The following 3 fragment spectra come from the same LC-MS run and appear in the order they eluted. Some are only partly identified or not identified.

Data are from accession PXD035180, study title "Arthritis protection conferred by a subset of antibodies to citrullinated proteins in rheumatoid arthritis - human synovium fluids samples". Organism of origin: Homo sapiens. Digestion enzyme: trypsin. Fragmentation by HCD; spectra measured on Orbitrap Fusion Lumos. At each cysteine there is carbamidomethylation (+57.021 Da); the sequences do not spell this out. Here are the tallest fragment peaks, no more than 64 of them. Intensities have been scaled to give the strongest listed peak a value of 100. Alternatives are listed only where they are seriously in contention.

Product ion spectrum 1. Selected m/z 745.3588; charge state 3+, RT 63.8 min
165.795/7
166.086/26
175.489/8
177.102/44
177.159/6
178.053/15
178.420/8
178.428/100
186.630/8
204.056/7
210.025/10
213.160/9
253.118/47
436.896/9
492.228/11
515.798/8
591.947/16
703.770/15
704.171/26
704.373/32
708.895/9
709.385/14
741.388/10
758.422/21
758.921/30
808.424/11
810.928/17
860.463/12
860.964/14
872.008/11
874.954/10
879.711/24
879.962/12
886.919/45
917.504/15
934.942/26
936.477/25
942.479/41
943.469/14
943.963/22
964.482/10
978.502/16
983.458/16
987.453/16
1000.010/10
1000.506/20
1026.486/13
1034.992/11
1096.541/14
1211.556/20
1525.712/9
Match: VIEHIM(+15.99)EDLDTNADKQLSF (0.90)
Precursor error: -1.2 ppm | Intensity explained: 21% | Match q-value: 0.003
Fragment ions:
ion	m/z
y1	166.086
y2	253.118
y7	808.424
b2	213.160
b8	983.458
b8(2+)	492.228
b9	1096.541
b10	1211.556
b16(2+)	934.942
b18(2+)	1034.992
b18-NH3(2+)	1026.486

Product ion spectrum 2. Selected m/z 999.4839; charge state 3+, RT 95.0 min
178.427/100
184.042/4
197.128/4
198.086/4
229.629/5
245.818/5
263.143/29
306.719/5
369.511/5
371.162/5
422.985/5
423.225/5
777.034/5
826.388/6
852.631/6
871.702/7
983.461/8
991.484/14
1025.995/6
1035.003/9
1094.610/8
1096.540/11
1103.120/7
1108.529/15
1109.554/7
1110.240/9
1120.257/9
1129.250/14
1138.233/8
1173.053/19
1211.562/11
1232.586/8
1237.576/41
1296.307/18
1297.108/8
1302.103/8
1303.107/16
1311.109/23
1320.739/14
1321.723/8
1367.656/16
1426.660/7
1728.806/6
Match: VIEHIM(+15.99)EDLDTNADKQLSFEEFIML (0.90)
Precursor error: +3.5 ppm | Intensity explained: 41% | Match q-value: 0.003
Fragment ions:
ion	m/z
y2	263.143
b8	983.461
b9	1096.540
b10	1211.562
b12	1426.660
b17(2+)	991.484
b18(2+)	1035.003
b19(2+)	1108.529
b20(2+)	1173.053
b21(2+)	1237.576
b22(2+)	1311.109
b23(2+)	1367.656
b18-H2O(2+)	1025.995
b22-H2O(2+)	1302.103

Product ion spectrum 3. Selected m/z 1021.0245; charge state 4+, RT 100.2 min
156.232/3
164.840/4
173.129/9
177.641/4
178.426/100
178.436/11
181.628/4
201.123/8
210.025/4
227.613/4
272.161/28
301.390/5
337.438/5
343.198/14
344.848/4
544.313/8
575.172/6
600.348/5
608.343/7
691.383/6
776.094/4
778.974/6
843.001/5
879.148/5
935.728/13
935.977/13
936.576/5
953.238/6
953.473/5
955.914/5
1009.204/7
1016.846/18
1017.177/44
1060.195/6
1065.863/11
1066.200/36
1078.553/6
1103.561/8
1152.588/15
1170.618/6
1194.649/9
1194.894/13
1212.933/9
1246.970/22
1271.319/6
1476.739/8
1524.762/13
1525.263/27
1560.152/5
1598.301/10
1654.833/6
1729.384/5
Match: TVAAPSVFIFPPSDEQLKS(+27.99)GTASVVCLLNNFYPREAK (0.10) or TVAAPSVFIFPPSDEQLKSGTAS(+27.99)VVCLLNNFYPREAK (0.10) or TVAAPSVFIFPPS(+27.99)DEQLKSGTASVVCLLNNFYPREAK (0.10) or TVAAPSVFIFPPSDEQLKSGT(+27.99)ASVVCLLNNFYPREAK (0.05)
These differ only in where the modification sits.
Fragment ions for the first candidate:
ion	m/z
y5	600.348
y12	1524.762
y27(3+)	1016.846
y28(2+)	1598.301
y28(3+)	1065.863
y29(2+)	1654.833
y29(3+)	1103.561
y30(3+)	1152.588
y33(3+)	1246.970
y34(4+)	953.238
b2	201.123
b3	272.161
b4	343.198
b7-H2O	608.343
a2	173.129
PSVFI internal	544.313
PSVFIF internal	691.383
y27(3+)+i	1017.177
y28(3+)+i	1066.200